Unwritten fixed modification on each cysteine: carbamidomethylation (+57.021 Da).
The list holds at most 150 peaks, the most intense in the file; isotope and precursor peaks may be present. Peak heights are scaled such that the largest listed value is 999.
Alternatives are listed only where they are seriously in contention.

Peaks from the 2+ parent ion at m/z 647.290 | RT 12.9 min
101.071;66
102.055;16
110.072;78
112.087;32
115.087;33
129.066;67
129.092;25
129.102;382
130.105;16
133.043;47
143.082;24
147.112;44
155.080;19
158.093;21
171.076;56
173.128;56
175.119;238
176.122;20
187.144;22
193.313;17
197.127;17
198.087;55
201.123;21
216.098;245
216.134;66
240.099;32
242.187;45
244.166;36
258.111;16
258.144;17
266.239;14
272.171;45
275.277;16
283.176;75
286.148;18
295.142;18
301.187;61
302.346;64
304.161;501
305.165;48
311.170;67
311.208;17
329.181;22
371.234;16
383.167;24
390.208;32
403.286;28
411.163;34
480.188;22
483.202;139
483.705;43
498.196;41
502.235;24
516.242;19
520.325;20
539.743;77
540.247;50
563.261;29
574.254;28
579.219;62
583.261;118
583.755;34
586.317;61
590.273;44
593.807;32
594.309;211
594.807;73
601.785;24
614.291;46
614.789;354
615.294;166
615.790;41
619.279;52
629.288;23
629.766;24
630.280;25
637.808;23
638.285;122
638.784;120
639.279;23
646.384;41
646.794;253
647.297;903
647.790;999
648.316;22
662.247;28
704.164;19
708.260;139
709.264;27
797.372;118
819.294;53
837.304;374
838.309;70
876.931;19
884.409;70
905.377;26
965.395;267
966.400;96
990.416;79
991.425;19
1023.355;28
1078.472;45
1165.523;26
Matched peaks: y1 175.119; y2 304.161; y4 579.219; y5 708.260; y6 837.304; y7 965.395; y7^2 483.202; y8 1078.472; y8^2 539.743; y9 1165.523; y9^2 583.261; b2 129.066; b3 216.098; b4 329.181; b6 586.317; b9 990.416; y1-NH3 158.093; y2-H2O 286.148; y6-H2O 819.294; y9-H2O^2 574.254; b3-H2O 198.087; b4-H2O 311.170; a2 101.071; a4 301.187; p-H2O^2 638.285; int. SL-CO 173.128; int. SL 201.123; int. LK 242.187; int. KE 258.144; imm(E) 102.055; imm(R-NH3) 112.087; imm(C(cam)) 133.043; y1+i 176.122; y2+i 305.165; y7^2+i 483.705; y8^2+i 540.247; p-H2O^2+i 638.784; p-H2O^2+2i 639.279; y5+i 709.264; y6+i 838.309; y7+i 966.400; b9+i 991.425
Putative peptide: GASLKEECDER 0.99
PTMs: only the fixed ones; Molecular formula: C50H84N16O22S; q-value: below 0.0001; Source protein: Serine/threonine-protein phosphatase (QR46_4137, A0A132NP58); Neutral mass: 1292.565 Da; Order taken from the database: G1-A2, C8-D9

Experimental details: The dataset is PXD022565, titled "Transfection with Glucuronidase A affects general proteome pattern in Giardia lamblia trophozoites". Sample source (organism): Giardia duodenalis assemblage B. Conditions of this sample: strain: WBC6; material: trophozoites; genotype: wild type (untransfected); medium: modified TYI-S-33. The enzyme used for digestion was trypsin. Recorded with HCD fragmentation (instrument: Q Exactive HF).